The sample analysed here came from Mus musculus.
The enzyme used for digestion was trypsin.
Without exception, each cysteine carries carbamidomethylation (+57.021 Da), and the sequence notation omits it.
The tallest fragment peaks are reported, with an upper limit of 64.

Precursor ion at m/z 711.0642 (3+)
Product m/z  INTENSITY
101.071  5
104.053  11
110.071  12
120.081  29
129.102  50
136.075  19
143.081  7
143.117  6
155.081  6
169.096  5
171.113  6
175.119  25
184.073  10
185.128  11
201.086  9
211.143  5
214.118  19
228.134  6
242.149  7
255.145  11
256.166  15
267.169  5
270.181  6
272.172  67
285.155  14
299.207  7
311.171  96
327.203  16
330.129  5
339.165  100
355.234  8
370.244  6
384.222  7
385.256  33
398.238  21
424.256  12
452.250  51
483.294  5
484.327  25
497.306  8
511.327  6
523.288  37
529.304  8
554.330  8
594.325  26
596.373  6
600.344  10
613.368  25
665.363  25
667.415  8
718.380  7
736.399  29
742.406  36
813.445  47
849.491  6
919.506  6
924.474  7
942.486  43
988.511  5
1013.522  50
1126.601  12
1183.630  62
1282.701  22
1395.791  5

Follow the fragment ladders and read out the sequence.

Precursor at m/z 711.0642 and 3+, hence neutral mass 2130.171 Da.

y ions read from the C-terminal end; the starting point is water plus a proton (19.018):
y1 175.119: +156.101 = R
y2 272.172: +97.053 = P
y3 385.256: +113.084 = L/I
y4 484.327: +99.071 = V
y5 613.368: +129.041 = E
y6 742.406: +129.038 = E
y7 813.445: +71.039 = A
y8 942.486: +129.041 = E
y9 1013.522: +71.036 = A
y10 1126.601: +113.079 = L/I
y11 1183.630: +57.029 = G
y12 1282.701: +99.071 = V
y13 1395.791: +113.090 = L/I
From the final y ion to the full peptide (MH+): 735.39 = an unread stretch

Reading the b ions from the N-terminus, with a proton (1.007) as the start:
b ion 339.165: +338.158 = an unread stretch
b ion 452.250: +113.085 = L/I
b ion 523.288: +71.038 = A
b ion 594.325: +71.037 = A
b ion 665.363: +71.038 = A
b ion 736.399: +71.036 = A
b ion 849.491: +113.092 = L/I

These singly charged ions give only part of the sequence: (338.158 Da)LAAAALVGLAEAEEVLPR. L stands for leucine or isoleucine, which have the same mass.

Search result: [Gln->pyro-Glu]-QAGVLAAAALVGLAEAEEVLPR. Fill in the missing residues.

Gap 338.158 -> [Gln->pyro-Glu]-QAGV (338.159)
Total: 2130.168 Da calculated, 2130.171 Da from the precursor.

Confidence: near certain, 99%
Identified fragments:
339.17  b4
311.17  a4
272.17  y2
1183.63  y11
452.25  b5
1013.52  y9
813.45  y7
942.49  y8
523.29  b6
742.41  y6
385.26  y3
736.40  b9
594.33  b7
484.33  y4
175.12  y1
613.37  y5
665.36  b8
1282.70  y12
214.12  AAA internal
327.20  LAAA internal
256.17  LAA internal
285.16  AAAA internal
1126.60  y10
424.26  a5
185.13  LA internal
255.15  y2-NH3
201.09  AE internal
355.23  VLAA internal
242.15  GLA internal
143.08  AA internal
924.47  y8-H2O
718.38  b9-H2O
270.18  GVL internal
155.08  a2
143.12  GL-CO internal
171.11  GL internal
228.13  AGV internal
849.49  b10
1395.79  y13
101.07  immonium Q
330.13  EAE internal
211.14  LP internal